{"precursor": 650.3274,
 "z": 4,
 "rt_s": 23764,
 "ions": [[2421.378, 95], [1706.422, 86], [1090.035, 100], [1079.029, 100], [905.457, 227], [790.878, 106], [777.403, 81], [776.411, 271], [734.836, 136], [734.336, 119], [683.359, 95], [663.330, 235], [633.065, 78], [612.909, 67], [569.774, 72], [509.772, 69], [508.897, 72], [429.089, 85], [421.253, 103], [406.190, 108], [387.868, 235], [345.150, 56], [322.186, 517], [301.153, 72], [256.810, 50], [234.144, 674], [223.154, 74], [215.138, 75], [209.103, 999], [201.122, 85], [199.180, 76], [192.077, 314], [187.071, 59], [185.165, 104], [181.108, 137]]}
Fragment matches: 234.144 y2 | 406.190 y4 | 663.330 y6 | 776.411 y7 | 905.457 y8 | 509.772 y9(2+) | 209.103 b2 | 322.186 b3 | 421.253 b4 | 683.359 b6 | 734.336 b13(2+) | 790.878 b14(2+) | 181.108 a2 | 187.071 int AD | 734.836 b13(2+) iso1
Leading candidate: AHLVFDFHQEADGLLELEKGDSK (secure, 99%)
Formula: C116H176N30O38
Mass error: +1.7 ppm
Cleavages seen: 11 of 22
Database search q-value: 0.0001
Protein match: Adenylosuccinate synthetase (TRIADDRAFT_26635, B3S0D3)
Residues: 122-144
Observed mass: 2597.280 Da
Stretches of unproven order: A1-H2, F5-D6, F7-G13, E18-K19, G20-D21, S22-K23

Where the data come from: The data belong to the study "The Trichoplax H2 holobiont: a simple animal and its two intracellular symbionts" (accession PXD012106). Sample organism: Trichoplax sp. H2. Sample details: material: whole animals. Digest: trypsin. Instrument used: Q Exactive. Fragmentation used: HCD.